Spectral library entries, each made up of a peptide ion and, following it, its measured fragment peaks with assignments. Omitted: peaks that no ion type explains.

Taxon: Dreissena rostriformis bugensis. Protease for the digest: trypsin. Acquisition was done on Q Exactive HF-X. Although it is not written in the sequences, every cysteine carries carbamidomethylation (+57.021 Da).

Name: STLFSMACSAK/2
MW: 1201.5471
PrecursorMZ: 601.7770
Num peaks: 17
104.053 12 immonium M
120.081 93 immonium F
129.102 100 y1-H2O
130.086 29 y1-NH3
133.043 12 immonium C(cam)
147.113 50 y1
161.092 19 a2
171.077 21 b2-H2O
189.087 32 b2
201.123 67 y2-NH3
284.161 54 b3-H2O
305.182 17 y3
465.214 22 y4
536.249 28 y5
667.291 22 y6
754.323 81 y7
901.391 58 y8
Probability correct: 0.90

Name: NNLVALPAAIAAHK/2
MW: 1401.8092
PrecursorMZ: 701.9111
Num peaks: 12
110.072 28 immonium H
129.102 79 y1-H2O
147.113 25 y1
212.066 20 b2-NH3
229.094 100 b2
240.134 17 internal PAA
284.170 19 y2
342.177 93 b3
778.458 71 y8
891.543 17 y9
962.581 52 y10
1061.650 32 y11
Probability correct: 0.99

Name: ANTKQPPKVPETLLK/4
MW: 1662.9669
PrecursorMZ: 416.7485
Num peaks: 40
101.071 9 immonium Q
102.055 11 immonium E
129.102 100 y1-H2O
130.086 31 y1-NH3
147.113 71 y1
158.091 6 a2
169.060 11 b2-NH3
186.087 26 b2
187.145 26 y3++
195.113 6 internal PP
199.107 6 internal PE-CO
212.139 12 internal TK-H2O
215.139 22 internal TL
226.155 24 internal PK
227.103 18 internal PE
230.150 17 internal TK
242.185 10 y2-H2O
260.197 52 y2
287.134 7 b3
323.207 29 internal PPK
325.222 9 internal PKV
328.151 7 internal PET
341.709 9 y6-H2O++
350.714 10 y6++
358.206 8 internal TKQ
373.280 19 y3
397.216 9 b4-H2O
422.274 10 internal PPKV
473.778 13 b9-H2O++
482.781 35 b9++
525.278 11 b5-H2O
526.265 6 b5-NH3
543.287 27 b5
552.342 11 y10-H2O++
561.345 10 y10++
585.358 9 y5-H2O
648.367 8 internal PPKVPE
682.412 21 y6-H2O
700.423 22 y6
799.489 10 y7
Probability correct: 0.99

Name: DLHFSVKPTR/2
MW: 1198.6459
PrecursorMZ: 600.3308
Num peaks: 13
110.072 100 immonium H
120.081 33 immonium F
175.119 74 y1
201.124 22 a2
259.141 13 y2-NH3
348.168 14 b3-H2O
366.177 52 b3
373.222 15 y3
486.276 35 y8++
501.313 14 y4
591.331 58 parent-H2O++
687.415 60 y6
834.482 73 y7
Probability correct: 0.99